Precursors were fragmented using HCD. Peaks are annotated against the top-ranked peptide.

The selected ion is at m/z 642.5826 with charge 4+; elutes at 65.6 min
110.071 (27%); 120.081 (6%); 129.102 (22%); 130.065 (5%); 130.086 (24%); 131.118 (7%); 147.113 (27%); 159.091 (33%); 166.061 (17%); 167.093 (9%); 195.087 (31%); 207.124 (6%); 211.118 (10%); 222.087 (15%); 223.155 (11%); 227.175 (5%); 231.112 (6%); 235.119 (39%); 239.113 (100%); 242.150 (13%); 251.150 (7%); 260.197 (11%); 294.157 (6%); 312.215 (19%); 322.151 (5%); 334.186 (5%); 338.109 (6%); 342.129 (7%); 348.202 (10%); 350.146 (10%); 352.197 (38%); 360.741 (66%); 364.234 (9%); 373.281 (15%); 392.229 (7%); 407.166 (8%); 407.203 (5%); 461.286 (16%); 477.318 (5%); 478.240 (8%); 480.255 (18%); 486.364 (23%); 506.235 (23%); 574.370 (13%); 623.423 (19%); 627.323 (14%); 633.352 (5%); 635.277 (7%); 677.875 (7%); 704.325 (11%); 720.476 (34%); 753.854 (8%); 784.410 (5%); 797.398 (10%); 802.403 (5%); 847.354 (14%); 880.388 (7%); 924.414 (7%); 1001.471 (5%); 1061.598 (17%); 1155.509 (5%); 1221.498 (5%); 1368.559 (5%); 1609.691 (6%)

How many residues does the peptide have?
22 amino acid residues.

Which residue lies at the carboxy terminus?
K (lysine).

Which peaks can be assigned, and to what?
147.113,y1
260.197,y2
373.281,y3
486.364,y4
623.423,y5
312.215,y5^2
720.476,y6
360.741,y6^2
1061.598,y9
677.875,y12^2
239.113,b2
352.197,b3
480.255,b4
627.323,b5
704.325,b12^2
753.854,b13^2
924.414,b16^2
129.102,y1-18
130.086,y1-17
334.186,b3-18
797.398,b7-18
211.118,a2
167.093,int. HG-28
195.087,int. HG
207.124,int. PH-28
223.155,int. HI-28
227.175,int. LL
235.119,int. PH
242.150,int. IQ
251.150,int. HI
294.157,int. HGV
342.129,int. PED
348.202,int. PHL
350.146,int. PDH
364.234,int. HLL
407.166,int. PDHG
461.286,int. PHLL
477.318,int. HLLL
506.235,int. PDHGV
574.370,int. PHLLL
110.071,Imm-H
120.081,Imm-F
159.091,Imm-W

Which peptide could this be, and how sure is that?
THIQFTSWPDHGVPEDPHLLLK
Reliability: confident, 99%

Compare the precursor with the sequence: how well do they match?
The calculated value is m/z 642.5815, and the resulting error is +1.7 ppm.

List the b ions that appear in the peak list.
b2, b3, b4, b5, b12, b13 and b16.

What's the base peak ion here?
The peak at m/z 239.113 comes from b2, that is, the first 2 residues (TH), charge 1+.

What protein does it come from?
Receptor-type tyrosine-protein phosphatase C (PTPRC, P08575), residues 812 to 833.